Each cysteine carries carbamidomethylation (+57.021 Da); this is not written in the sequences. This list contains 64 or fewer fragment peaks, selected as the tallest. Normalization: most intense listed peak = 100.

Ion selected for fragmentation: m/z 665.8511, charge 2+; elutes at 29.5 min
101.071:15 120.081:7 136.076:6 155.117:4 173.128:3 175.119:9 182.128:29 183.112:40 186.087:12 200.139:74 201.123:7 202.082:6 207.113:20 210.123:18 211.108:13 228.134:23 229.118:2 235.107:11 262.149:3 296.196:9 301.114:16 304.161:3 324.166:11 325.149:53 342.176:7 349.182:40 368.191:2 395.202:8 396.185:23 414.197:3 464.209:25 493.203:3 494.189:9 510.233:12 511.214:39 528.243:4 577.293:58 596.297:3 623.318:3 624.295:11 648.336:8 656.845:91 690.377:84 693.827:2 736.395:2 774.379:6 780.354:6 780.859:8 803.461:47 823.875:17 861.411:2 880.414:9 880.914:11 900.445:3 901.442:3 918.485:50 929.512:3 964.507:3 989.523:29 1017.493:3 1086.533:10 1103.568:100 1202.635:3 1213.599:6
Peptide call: QVNADIIIDSSR
ID confidence: firm, 99%
Other candidates: n/a
Modifications: none
Calculated mass: 1329.6888 Da
Bond coverage: 11 of 11
Protein's organism: Nezara viridula
Observed mass: 1329.688 Da
Order not fixed by the main ion series: none
Peaks accounted for: 101.071: a1, 175.119: y1, 186.087: NA internal, 200.139: a2, 201.123: DI-CO internal, 210.123: b2-H2O, 211.108: b2-NH3, 228.134: b2, 229.118: DI internal, 262.149: y2, 301.114: NAD internal, 324.166: b3-H2O, 325.149: b3-NH3, 342.176: b3, 349.182: y3, 395.202: b4-H2O, 396.185: b4-NH3, 414.197: NADI internal, 464.209: y4, 510.233: b5-H2O, 511.214: b5-NH3, 528.243: b5, 577.293: y5, 623.318: b6-H2O, 624.295: b6-NH3, 656.845: parent-H2O++, 690.377: y6, 736.395: b7-H2O, 803.461: y7, 918.485: y8, 964.507: b9-H2O, 989.523: y9, 1086.533: y10-NH3, 1103.568: y10, 1202.635: y11

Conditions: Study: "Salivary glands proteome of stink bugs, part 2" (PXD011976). The sample analysed here came from Nezara viridula. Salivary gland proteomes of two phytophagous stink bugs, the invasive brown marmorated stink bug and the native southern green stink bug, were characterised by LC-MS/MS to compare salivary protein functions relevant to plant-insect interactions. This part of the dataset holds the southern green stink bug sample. Experimental condition: material: salivary glands; sex and stage: mature female; extract: soluble protein extract, trypsin digest. The digestion used trypsin. Acquisition instrument: Q Exactive Plus.